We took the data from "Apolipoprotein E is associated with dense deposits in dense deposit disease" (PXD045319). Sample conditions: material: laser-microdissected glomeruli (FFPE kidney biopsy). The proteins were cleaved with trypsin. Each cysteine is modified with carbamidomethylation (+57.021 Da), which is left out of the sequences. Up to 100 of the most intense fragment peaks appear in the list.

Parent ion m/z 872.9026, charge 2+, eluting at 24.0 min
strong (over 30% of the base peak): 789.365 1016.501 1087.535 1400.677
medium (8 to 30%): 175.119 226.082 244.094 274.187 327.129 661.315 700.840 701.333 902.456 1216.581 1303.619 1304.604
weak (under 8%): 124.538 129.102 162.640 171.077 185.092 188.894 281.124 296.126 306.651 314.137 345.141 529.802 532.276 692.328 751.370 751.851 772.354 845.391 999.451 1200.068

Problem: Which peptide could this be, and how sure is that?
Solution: ENTPSEANLQEEEVR (near certain)

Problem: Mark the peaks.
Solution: 175.12 -> y1 | 185.09 -> internal PS | 226.08 -> b2-H2O | 244.09 -> b2 | 274.19 -> y2 | 296.13 -> internal PSE-H2O | 314.14 -> internal PSE | 327.13 -> b3-H2O | 345.14 -> b3 | 532.28 -> y4 | 661.32 -> y5 | 692.33 -> y12-NH3^2+ | 700.84 -> y12^2+ | 751.37 -> y13^2+ | 772.35 -> y6-NH3 | 789.37 -> y6 | 902.46 -> y7 | 1016.50 -> y8 | 1087.54 -> y9 | 1216.58 -> y10 | 1303.62 -> y11 | 1400.68 -> y12

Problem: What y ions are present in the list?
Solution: y1, y2, y4, y5, y6, y7, y8, y9, y10, y11, y12 and y13.